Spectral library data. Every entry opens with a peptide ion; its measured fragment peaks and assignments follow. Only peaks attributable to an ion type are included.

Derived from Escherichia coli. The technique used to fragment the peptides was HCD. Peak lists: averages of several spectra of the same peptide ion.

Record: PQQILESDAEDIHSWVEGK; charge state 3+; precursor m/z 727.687
(101.071, 174) = imm(Q)
(102.055, 203) = imm(E)
(110.071, 672) = imm(H)
(129.102, 506) = y1-H2O
(130.087, 219) = y1-NH3
(147.113, 349) = y1
(186.124, 125) = y2-H2O
(187.108, 87) = y2-NH3
(198.124, 323) = a2
(199.181, 167) = internal IL-CO
(204.135, 684) = y2
(214.155, 356) = internal QI-CO
(215.140, 256) = internal LE-CO
(225.099, 137) = internal HS
(226.119, 1000) = b2
(227.176, 118) = internal IL
(242.150, 160) = internal QI
(243.132, 194) = internal LE
(251.151, 125) = internal IH
(257.125, 233) = internal QQ
(274.120, 100) = internal SW
(315.168, 271) = y3-H2O
(333.178, 328) = y3
(337.150, 106) = b3-NH3
(353.183, 143) = y6 2+
(354.178, 783) = b3
(366.180, 91) = internal DIH
(411.179, 95) = internal HSW
(421.713, 95) = y7 2+
(432.248, 205) = y4
(439.268, 130) = a4
(467.263, 324) = b4
(580.349, 91) = b5
(618.329, 153) = y5
(705.357, 415) = y6
(842.419, 293) = y7
(955.508, 85) = y8
(1070.531, 115) = y9
(1199.586, 80) = y10
(1270.600, 84) = y11
(1472.680, 82) = y13
Confidence: 99%

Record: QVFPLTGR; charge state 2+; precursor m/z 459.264
(101.072, 124) = a1
(112.087, 59) = imm(R-NH3)
(120.081, 1000) = imm(F)
(158.092, 130) = y1-NH3
(159.076, 56) = internal TG
(175.119, 461) = y1
(183.149, 153) = internal PL-CO
(187.144, 73) = internal LT-CO
(200.139, 470) = a2
(210.124, 309) = b2-H2O
(211.108, 64) = b2-NH3
(211.144, 83) = internal PL
(215.139, 77) = internal LT
(217.134, 64) = internal FP-CO
(228.135, 191) = b2
(232.141, 59) = y2
(245.128, 60) = internal FP
(272.166, 336) = y5 2+
(316.162, 72) = y3-NH3
(333.189, 187) = y3
(357.192, 90) = b3-H2O
(446.274, 173) = y4
(450.258, 145) = p-H2O 2+
(526.304, 63) = y5-NH3
(543.326, 914) = y5
(673.371, 53) = y6-NH3
(690.394, 589) = y6
Confidence: 99%

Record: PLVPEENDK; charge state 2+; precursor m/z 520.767
(129.102, 121) = y1-H2O
(130.086, 47) = y1-NH3
(147.113, 71) = y1
(183.149, 757) = a2
(211.144, 1000) = b2
(226.082, 37) = internal EN-H2O
(227.102, 54) = internal PE
(244.092, 345) = internal EN
(310.212, 89) = b3
(356.146, 53) = internal PEE
(366.165, 87) = y6 2+
(376.183, 80) = y3
(470.189, 50) = internal PEEN
(487.216, 55) = y4-H2O
(505.225, 120) = y4
(585.215, 141) = internal PEEND
(634.269, 67) = y5
(714.299, 50) = y6-NH3
(731.320, 698) = y6
(830.390, 167) = y7
(943.465, 46) = y8
Confidence: 99%